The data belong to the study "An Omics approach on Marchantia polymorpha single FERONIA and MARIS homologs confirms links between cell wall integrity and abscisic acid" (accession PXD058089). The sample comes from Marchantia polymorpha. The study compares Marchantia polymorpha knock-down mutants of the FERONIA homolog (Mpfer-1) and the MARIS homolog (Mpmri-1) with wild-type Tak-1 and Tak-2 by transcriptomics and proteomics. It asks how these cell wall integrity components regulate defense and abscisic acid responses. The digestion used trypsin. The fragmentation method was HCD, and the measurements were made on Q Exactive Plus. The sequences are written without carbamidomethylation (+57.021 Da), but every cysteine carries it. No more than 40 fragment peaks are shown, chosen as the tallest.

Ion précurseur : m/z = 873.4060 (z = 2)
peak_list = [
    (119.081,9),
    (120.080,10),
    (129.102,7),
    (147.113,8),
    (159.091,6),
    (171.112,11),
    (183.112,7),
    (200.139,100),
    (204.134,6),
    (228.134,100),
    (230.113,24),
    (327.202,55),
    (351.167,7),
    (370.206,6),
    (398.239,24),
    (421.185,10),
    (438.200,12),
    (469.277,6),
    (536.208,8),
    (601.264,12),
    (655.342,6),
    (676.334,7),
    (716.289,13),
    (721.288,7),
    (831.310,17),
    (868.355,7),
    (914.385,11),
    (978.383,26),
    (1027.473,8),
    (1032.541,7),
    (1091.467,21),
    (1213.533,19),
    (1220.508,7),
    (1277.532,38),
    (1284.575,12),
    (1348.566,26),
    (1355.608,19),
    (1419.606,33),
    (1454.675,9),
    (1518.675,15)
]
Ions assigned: {"y1": 147.11, "y2": 204.13, "y3": 351.17, "y4": 438.20, "y5": 601.26, "y6": 716.29, "y7": 831.31, "y8": 978.38, "y9": 1091.47, "y10": 1220.51, "y11": 1277.53, "y12": 1348.57, "y13": 1419.61, "y14": 1518.68, "b2": 228.13, "b3": 327.20, "b4": 398.24, "b5": 469.28, "b7": 655.34, "y1-H2O": 129.10, "y8-CH4SO": 914.39, "y9-CH4SO": 1027.47, "y11-CH4SO": 1213.53, "y12-CH4SO": 1284.58, "y13-CH4SO": 1355.61, "y14-CH4SO": 1454.68, "a2": 200.14, "internal VA": 171.11, "Imm-F": 120.08}
Assignment: NIVAAGELFDDYSM(+15.99)GK [secure, 99%]
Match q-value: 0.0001